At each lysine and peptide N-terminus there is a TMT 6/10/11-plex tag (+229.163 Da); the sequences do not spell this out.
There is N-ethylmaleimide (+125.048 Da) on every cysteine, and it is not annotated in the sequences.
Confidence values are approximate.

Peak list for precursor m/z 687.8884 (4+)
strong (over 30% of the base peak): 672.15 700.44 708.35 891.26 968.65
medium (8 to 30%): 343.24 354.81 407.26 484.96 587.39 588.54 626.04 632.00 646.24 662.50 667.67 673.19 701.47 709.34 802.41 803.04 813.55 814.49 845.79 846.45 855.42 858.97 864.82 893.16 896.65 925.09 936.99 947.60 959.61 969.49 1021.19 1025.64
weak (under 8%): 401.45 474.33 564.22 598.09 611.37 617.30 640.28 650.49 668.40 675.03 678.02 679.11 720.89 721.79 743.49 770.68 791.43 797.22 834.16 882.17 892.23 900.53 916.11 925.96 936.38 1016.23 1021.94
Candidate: IPFLLSGTSYKDLM(+15.99)PHDLAR
Confidence: high
Modifications: oxidation on M14; Calculated monoisotopic mass: 2747.5086 Da; Error: +5.8 ppm; Explained intensity: 50%; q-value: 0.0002; Organism: Mus musculus; Measured neutral mass: 2747.524 Da; Order not shown by the fragments: P2-F3, T8-S9, K11-D12, D17-R20
Peak identities: [(968.65, "y15++ or y8+"), (891.26, "b12++"), (708.35, "y6+"), (700.44, "b4+"), (925.09, "y14++"), (587.39, "b3+"), (709.34, "y6+ M+1"), (484.96, "y8++"), (813.55, "b5+"), (701.47, "b4+ M+1"), (1021.19, "b14++"), (896.65, "y13++"), (959.61, "y15-H2O++"), (354.81, "y6++"), (814.49, "b5+ M+1"), (947.60, "b13++"), (802.41, "y11++"), (343.24, "b1+"), (855.42, "y7+"), (720.89, "y10++"), (611.37, "y5+"), (474.33, "y4+"), (900.53, "b6+")]

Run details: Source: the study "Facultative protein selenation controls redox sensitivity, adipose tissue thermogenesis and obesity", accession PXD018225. Material from Mus musculus was analysed. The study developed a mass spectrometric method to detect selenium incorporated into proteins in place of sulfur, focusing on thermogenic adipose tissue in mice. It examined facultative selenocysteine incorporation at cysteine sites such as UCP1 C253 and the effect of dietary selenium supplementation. Digestion enzyme: trypsin. Mass spectrometer: LTQ Orbitrap Velos. Fragmentation method: CID. Fragment m/z values are accurate only to about 0.5.